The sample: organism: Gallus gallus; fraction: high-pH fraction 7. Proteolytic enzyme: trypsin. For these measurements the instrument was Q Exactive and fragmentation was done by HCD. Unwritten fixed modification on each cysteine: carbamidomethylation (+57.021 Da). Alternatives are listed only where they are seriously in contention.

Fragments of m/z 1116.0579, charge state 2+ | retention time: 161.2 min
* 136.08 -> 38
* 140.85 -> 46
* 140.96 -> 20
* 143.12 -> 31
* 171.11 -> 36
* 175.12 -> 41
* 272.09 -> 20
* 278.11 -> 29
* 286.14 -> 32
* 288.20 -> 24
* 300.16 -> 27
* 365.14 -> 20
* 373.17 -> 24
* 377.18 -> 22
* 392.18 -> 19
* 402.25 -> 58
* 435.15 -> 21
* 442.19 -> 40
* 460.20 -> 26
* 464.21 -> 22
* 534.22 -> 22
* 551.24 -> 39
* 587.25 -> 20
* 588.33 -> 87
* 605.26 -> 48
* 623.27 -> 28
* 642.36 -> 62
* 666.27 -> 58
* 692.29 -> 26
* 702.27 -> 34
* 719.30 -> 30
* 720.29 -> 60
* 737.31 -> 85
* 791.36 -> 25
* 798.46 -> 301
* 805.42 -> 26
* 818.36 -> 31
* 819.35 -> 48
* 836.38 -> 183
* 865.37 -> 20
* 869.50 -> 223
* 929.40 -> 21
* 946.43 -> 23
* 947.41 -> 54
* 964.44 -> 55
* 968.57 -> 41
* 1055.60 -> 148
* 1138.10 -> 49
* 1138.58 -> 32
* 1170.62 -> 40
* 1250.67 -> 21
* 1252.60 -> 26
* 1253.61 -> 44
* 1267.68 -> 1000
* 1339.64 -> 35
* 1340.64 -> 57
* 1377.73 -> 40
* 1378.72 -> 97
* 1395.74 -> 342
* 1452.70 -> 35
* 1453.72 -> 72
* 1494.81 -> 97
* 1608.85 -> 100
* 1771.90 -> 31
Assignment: AVDSSYNVQPDSVAPIWNLR (prob. 99%)
Mods: none
Calculated monoisotopic mass: 2230.1018 Da
Mass error: -0.3 ppm
Share of listed intensity explained: 81%
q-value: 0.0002
Taxon: Gallus gallus
Neutral mass: 2230.101 Da
Marked peaks: 136.08 -> immonium Y | 143.12 -> a2 | 171.11 -> b2 | 175.12 -> y1 | 278.11 -> int YN | 286.14 -> b3 | 288.20 -> y2 | 365.14 -> int SYN | 373.17 -> b4 | 377.18 -> int YNV | 402.25 -> y3 | 442.19 -> b5-H2O | 460.20 -> b5 | 464.21 -> int SYNV | 588.33 -> y4 | 605.26 -> b6-H2O | 623.27 -> b6 | 719.30 -> b7-H2O | 720.29 -> b7-NH3 | 737.31 -> b7 | 798.46 -> y6 | 818.36 -> b8-H2O | 819.35 -> b8-NH3 | 836.38 -> b8 | 869.50 -> y7 | 946.43 -> b9-H2O | 947.41 -> b9-NH3 | 964.44 -> b9 | 968.57 -> y8 | 1055.60 -> y9 | 1170.62 -> y10 | 1267.68 -> y11 | 1377.73 -> y12-H2O | 1378.72 -> y12-NH3 | 1395.74 -> y12 | 1494.81 -> y13 | 1608.85 -> y14 | 1771.90 -> y15